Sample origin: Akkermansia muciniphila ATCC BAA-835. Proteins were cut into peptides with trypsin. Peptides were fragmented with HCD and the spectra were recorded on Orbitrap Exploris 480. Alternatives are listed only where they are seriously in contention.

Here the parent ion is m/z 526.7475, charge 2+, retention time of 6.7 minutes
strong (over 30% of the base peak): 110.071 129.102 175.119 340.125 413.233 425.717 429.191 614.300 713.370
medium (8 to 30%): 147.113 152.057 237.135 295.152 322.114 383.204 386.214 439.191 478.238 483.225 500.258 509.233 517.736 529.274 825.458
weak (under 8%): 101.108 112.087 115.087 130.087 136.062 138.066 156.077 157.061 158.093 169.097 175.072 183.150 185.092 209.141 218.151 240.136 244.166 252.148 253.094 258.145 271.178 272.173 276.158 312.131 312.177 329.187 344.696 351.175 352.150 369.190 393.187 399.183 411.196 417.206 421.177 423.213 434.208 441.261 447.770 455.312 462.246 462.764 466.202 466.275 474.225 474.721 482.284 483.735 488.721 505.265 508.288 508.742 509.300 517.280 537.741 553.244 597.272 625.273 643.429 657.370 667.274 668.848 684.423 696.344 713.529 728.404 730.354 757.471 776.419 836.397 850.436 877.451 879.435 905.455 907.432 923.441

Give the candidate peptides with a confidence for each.
SDHVNNPNR
ID confidence: confident, 99%

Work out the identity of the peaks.
y1+ 175.119
y3+ 386.214
y4+ 500.258
y5+ 614.300
y6+ 713.370
y7+ 850.436
y7++ 425.717
y8++ 483.225
b3+ 340.125
b4+ 439.191
b6+ 667.274
y1-NH3+ 158.093
y3-NH3+ 369.190
y5-NH3+ 597.272
y6-NH3+ 696.344
y7-NH3++ 417.206
y8-H2O++ 474.225
y8-NH3++ 474.721
b3-H2O+ 322.114
b4-H2O+ 421.177
a2+ 175.072
a3+ 312.131
a4+ 411.196
parent-H2O++ 517.736
int HV-CO 209.141
int HV 237.135
int DH 253.094
int HVN 351.175
int DHVN 466.202
Imm-H 110.071
Imm-R-NH3 112.087